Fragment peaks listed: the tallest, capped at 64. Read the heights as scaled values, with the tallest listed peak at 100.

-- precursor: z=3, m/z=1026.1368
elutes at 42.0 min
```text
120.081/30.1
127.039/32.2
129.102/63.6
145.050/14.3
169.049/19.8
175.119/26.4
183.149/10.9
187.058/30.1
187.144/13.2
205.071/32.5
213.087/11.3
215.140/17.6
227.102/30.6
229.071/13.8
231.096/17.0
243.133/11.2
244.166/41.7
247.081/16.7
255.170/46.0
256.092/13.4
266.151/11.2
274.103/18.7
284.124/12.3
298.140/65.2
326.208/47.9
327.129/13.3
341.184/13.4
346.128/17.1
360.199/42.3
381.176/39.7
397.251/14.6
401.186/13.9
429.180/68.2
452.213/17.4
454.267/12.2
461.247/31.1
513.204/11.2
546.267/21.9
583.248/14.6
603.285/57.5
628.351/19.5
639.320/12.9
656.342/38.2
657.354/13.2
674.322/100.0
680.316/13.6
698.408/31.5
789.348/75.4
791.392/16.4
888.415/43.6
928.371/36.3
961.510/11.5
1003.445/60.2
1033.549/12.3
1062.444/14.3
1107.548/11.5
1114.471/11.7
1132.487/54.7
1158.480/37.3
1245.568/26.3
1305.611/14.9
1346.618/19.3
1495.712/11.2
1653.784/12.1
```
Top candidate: KVPEAMPPADAMTEDFTLEDVDAGGEGQR (prob. 99%)
Mods: none
Elemental formula: C129H202N34O49S2
Intensity explained: 52%
Backbone bonds with an ion: 15 of 28
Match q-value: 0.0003
Order not shown by the fragments: K1-E4, A5-M6, P7-A9, D10-A11, M12-F16, G25-E26, G27-Q28
Peak identities: y7 at 674.322, y8 at 789.348, internal PEAM at 429.180, internal PEA at 298.140, y10 at 1003.445, y6 at 603.285, y11 at 1132.487, y9 at 888.415, y3 at 360.199, internal PPAD at 381.176, b6 at 656.342, b9(2+) at 461.247, imm. F at 120.081, y1 at 175.119, y12 at 1245.568, y5 at 546.267, a6 at 628.351, y13 at 1346.618, internal PPADA at 452.213, b6-NH3 at 639.320, internal PAD at 284.124, b4 at 454.267, y11-H2O at 1114.471, b11 at 1107.548, internal PPA at 266.151

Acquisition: The study profiles surface-exposed and secreted proteins of allergenic fungal conidia by trypsin shaving, comparing the Aspergillus fumigatus surface proteome across growth temperatures and germination stages, and extends the comparison to Alternaria alternata, Penicillium rubens and Cladosporium herbarum. Recorded for this sample: organism: Alternaria alternata; material: resting conidia. The proteins underwent trypsin digestion. What were the spectra measured on? Q Exactive.